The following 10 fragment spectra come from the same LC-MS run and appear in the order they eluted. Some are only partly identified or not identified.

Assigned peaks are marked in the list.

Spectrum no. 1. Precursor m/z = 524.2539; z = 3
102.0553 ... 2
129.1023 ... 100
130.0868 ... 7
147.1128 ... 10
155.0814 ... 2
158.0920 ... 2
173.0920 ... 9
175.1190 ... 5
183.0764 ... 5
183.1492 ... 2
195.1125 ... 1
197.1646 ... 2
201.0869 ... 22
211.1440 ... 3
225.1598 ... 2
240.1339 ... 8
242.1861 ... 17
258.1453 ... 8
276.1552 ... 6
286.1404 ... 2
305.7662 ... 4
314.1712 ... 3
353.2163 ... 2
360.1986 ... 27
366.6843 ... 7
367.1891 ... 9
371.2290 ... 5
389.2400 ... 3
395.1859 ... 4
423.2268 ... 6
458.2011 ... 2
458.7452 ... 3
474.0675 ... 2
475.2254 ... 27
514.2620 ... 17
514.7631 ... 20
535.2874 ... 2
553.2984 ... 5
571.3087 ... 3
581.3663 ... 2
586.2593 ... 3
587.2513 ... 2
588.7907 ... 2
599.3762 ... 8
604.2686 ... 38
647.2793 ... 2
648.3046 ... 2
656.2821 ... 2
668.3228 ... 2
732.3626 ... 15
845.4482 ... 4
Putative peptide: no reliable match
Precursor neutral mass: 1569.740 Da

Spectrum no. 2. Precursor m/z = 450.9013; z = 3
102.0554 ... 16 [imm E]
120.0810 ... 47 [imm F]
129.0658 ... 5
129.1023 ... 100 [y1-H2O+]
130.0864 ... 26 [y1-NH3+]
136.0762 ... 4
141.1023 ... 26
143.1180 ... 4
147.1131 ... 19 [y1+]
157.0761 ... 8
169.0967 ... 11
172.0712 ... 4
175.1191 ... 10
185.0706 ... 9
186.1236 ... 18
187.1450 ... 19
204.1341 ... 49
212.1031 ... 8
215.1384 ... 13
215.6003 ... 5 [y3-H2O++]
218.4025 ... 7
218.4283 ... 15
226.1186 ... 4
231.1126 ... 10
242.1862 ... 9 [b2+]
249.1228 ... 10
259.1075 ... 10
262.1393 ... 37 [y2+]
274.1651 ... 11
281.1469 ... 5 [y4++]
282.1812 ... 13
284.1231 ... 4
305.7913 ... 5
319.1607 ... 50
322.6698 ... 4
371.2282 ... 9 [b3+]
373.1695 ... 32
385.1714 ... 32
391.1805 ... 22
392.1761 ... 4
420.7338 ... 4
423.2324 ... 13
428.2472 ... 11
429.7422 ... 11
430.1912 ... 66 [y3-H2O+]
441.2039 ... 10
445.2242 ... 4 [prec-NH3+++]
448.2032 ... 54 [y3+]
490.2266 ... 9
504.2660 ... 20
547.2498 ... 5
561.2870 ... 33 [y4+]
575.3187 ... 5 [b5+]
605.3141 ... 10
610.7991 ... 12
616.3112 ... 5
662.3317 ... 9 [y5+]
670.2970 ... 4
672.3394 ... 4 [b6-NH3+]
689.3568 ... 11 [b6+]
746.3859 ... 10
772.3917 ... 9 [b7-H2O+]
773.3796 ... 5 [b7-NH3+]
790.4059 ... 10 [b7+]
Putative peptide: LKEFGNTLE(+57.02)DK
Confidence: low, 40%
Could also be: LKEFGNTLED(+57.02)K (very low, 30%)
Precursor neutral mass: 1349.682 Da

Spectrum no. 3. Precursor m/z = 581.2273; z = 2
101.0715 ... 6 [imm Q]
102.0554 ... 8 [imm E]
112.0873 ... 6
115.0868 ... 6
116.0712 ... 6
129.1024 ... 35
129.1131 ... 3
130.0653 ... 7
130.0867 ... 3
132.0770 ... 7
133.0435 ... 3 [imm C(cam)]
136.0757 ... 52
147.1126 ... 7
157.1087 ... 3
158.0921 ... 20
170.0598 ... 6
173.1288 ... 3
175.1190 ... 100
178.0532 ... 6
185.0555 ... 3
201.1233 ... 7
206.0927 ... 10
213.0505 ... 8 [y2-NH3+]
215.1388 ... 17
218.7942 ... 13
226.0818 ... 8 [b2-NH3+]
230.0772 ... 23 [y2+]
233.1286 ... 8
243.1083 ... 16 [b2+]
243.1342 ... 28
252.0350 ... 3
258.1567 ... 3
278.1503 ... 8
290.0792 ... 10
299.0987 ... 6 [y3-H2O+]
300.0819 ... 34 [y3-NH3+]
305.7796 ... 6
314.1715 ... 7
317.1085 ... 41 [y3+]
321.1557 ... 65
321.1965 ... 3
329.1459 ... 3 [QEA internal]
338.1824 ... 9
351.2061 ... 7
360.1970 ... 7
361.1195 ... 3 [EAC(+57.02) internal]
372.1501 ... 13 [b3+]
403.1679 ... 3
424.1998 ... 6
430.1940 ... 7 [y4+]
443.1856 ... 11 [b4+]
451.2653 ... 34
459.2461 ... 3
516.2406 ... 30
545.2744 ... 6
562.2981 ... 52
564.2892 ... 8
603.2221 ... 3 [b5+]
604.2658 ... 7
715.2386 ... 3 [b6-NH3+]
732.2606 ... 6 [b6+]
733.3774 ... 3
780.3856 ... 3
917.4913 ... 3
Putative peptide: NQEAC(+57.02)ELSN(-17.03)N
Confidence: very low, 35%
Could also be: NQEAC(+57.02)ELSNN(-17.03) (very low, 35%)
Precursor neutral mass: 1160.440 Da

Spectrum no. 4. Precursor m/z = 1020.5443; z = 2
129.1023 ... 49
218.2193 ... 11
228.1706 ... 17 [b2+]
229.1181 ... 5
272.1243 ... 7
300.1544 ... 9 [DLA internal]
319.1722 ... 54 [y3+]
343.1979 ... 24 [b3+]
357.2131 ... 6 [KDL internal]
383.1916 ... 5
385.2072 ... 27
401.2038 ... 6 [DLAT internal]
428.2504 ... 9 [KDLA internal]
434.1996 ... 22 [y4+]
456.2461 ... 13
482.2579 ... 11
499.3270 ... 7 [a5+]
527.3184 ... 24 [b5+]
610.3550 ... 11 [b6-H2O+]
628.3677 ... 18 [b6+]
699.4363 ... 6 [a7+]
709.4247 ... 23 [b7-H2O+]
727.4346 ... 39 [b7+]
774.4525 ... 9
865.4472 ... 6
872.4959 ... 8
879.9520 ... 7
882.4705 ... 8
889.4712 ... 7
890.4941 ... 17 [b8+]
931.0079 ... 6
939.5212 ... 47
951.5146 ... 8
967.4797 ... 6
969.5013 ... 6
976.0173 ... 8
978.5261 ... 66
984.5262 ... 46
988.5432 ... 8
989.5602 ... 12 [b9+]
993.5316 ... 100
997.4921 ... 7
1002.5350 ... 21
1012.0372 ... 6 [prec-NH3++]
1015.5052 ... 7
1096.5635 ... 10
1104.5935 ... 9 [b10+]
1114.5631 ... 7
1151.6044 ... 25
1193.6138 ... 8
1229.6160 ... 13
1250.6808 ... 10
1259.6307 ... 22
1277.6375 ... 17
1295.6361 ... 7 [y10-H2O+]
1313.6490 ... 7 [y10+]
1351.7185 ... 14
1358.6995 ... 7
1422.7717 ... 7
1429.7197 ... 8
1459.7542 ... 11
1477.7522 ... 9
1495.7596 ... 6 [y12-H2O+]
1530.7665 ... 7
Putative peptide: VKDLATVYVDVLK(+162.05)DSGR
Confidence: fairly high, 85%
Calculated mass: 2039.0787 Da
Explained intensity: 33%
Cleavages seen: 10 of 16
Species: Homo sapiens
Precursor neutral mass: 2039.074 Da

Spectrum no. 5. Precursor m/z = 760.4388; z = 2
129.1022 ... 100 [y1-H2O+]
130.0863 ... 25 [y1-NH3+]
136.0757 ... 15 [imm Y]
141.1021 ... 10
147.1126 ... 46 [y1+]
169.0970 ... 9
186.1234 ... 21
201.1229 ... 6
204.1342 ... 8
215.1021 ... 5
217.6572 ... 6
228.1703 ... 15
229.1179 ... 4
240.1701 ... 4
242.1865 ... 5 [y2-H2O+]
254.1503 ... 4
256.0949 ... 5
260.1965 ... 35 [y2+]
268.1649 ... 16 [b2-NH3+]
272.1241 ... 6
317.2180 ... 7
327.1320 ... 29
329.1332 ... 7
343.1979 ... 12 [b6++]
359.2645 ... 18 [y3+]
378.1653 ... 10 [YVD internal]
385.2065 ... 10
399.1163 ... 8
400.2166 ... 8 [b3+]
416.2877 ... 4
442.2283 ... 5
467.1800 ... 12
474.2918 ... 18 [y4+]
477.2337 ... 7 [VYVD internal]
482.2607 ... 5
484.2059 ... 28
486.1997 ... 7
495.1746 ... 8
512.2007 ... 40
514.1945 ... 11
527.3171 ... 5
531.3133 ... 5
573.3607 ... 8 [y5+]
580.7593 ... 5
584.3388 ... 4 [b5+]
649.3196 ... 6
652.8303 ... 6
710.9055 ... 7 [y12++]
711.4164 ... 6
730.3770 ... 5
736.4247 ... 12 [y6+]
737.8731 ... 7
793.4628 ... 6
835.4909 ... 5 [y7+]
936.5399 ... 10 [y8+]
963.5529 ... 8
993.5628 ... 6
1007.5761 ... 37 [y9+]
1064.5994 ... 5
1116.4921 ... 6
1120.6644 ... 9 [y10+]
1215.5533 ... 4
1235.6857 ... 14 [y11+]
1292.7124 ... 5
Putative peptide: VK(+57.02)DLATVYVDVLK
Confidence: very low, 35%
Could also be: (+57.02)-VKDLATVYVDVLK (very low, 25%); VKD(+57.02)LATVYVDVLK (very low, 15%)
Precursor neutral mass: 1518.863 Da

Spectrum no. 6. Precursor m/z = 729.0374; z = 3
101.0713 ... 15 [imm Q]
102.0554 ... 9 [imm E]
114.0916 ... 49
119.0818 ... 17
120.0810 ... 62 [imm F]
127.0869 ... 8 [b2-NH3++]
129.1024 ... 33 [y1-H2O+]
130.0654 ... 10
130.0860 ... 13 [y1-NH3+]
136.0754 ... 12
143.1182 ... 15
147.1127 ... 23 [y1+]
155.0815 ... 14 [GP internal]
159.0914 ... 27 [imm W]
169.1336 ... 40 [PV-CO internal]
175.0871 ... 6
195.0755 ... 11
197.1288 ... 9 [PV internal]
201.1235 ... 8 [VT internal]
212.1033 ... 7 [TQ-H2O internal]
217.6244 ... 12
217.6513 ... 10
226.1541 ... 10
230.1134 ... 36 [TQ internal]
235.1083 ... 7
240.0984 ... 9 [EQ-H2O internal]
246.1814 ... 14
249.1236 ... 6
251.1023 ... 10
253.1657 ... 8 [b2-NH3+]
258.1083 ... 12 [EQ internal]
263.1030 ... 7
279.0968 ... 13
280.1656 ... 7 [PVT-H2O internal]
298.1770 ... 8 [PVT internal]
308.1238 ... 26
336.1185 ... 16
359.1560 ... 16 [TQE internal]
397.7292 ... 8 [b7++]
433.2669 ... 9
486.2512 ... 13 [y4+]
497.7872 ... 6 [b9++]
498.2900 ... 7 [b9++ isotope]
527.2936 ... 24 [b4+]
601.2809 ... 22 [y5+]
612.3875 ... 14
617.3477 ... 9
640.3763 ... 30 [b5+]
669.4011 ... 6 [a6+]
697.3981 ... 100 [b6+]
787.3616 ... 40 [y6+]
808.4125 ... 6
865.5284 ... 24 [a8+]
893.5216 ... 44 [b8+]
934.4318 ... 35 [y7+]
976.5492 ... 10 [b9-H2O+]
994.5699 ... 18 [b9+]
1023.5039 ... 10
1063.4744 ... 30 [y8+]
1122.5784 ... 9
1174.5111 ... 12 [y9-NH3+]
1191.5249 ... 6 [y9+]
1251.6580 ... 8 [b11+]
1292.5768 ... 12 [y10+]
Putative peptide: LREQLGPVTQEFWDN(-17.03)LEK
Confidence: medium, 70%
Precursor neutral mass: 2184.090 Da

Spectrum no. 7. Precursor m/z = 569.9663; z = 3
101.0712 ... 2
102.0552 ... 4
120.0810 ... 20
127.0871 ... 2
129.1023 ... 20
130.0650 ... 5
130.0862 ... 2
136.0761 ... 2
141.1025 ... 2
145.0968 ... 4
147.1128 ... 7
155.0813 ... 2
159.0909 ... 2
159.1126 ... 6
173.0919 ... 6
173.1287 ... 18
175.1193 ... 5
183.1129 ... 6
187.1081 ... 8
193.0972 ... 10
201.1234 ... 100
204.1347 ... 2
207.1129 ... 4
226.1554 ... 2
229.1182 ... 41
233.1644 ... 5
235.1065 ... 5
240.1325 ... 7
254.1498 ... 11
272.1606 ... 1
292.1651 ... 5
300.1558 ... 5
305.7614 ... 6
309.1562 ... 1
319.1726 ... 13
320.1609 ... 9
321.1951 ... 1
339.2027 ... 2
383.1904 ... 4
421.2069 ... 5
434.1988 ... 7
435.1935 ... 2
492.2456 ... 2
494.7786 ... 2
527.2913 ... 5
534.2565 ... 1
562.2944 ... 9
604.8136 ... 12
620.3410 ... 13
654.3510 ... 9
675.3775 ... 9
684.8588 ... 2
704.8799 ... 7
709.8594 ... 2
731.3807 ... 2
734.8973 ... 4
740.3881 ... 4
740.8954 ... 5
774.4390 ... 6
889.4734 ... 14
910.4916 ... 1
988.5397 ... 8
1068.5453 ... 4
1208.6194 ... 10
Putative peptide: no confident match
Precursor neutral mass: 1706.877 Da

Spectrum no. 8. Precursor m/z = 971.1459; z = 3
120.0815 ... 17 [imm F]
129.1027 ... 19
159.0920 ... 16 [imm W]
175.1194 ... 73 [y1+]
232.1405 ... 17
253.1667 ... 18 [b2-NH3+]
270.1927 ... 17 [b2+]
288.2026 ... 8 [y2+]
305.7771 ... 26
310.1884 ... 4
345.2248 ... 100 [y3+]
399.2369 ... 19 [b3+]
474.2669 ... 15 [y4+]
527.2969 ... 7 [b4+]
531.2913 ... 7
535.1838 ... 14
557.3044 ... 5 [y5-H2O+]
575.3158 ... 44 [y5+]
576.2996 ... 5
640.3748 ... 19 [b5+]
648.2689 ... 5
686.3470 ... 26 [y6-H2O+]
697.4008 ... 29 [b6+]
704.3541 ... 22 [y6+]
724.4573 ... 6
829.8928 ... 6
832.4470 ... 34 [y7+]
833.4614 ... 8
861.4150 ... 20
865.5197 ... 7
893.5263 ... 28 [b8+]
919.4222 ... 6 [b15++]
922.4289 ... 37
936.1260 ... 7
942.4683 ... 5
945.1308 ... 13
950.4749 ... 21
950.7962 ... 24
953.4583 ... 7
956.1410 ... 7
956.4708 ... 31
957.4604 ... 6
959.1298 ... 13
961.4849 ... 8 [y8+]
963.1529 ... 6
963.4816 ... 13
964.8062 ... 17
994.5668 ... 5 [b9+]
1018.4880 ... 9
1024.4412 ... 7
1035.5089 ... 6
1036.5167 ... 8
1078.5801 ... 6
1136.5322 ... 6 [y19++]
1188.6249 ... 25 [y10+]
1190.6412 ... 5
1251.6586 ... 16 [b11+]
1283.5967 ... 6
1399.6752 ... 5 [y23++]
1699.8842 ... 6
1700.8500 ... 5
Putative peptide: LREQLGPVTQEFWDNLEKETEGLR plus an aluminium ion in place of three protons (+23.958 Da), site not determined
Confidence: fairly high, 90%
Species: Homo sapiens
Precursor neutral mass: 2910.416 Da

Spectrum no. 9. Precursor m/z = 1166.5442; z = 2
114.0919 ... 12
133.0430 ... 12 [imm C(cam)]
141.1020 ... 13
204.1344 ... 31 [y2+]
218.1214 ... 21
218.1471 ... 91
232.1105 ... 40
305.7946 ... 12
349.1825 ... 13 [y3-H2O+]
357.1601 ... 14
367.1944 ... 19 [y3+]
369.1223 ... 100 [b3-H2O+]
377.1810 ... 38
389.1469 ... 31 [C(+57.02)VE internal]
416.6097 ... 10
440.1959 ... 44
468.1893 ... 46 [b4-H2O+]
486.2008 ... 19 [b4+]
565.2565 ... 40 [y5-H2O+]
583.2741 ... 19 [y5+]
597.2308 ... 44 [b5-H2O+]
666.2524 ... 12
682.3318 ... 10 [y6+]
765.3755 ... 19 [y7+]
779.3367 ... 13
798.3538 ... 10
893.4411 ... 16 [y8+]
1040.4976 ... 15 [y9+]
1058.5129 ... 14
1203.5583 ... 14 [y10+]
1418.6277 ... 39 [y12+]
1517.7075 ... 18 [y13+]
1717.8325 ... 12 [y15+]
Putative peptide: EPC(+57.02)VESLVSQYFQT(-18.01)VTDYGK
Confidence: low, 40%
Could also be: EPC(+57.02)VESLVSQYFQTVTD(-18.01)YGK (very low, 25%); EPC(+57.02)VESLVSQYFQTVT(-18.01)DYGK (very low, 25%)
Species: Homo sapiens
Precursor neutral mass: 2331.074 Da

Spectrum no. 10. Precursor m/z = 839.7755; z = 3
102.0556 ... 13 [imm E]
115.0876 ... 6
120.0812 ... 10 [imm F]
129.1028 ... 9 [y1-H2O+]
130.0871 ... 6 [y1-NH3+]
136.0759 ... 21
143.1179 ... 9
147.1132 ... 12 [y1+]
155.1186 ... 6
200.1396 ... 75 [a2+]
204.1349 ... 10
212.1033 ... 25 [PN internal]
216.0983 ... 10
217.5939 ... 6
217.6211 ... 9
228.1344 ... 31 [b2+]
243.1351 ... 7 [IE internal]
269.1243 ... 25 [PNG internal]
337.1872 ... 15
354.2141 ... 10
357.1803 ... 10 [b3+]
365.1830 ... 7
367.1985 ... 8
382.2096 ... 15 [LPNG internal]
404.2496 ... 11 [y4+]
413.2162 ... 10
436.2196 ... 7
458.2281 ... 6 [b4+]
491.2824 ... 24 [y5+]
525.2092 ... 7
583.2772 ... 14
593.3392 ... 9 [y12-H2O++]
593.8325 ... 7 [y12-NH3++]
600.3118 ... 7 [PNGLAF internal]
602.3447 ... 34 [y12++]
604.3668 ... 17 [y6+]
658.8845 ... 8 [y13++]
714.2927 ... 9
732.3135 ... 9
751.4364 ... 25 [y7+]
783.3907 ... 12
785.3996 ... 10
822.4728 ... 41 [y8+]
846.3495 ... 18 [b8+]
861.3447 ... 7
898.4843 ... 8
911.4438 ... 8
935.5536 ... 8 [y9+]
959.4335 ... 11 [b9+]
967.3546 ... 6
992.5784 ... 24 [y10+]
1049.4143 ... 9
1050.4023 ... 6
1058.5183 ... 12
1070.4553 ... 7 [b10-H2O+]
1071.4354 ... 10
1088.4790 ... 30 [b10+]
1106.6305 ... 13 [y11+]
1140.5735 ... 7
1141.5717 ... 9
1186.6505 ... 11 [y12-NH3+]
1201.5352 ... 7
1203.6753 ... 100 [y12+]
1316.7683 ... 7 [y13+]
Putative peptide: (+57.02)-GIETGSEDLEILPNGLAFISSGLK
Confidence: medium, 70%
Precursor neutral mass: 2516.305 Da

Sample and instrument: Sample organism: Homo sapiens. The study characterises the protein composition of HDL particles isolated from plasma of non-diabetic hemodialysis patients and compares it with HDL from healthy potential kidney donors. Label-free quantification identifies HDL proteins that are more or less abundant in hemodialysis patients. Experimental condition: material: HDL from plasma; clinical group: healthy control (potential kidney donor). Peptides were generated by digestion with trypsin. Which instrument? Q Exactive.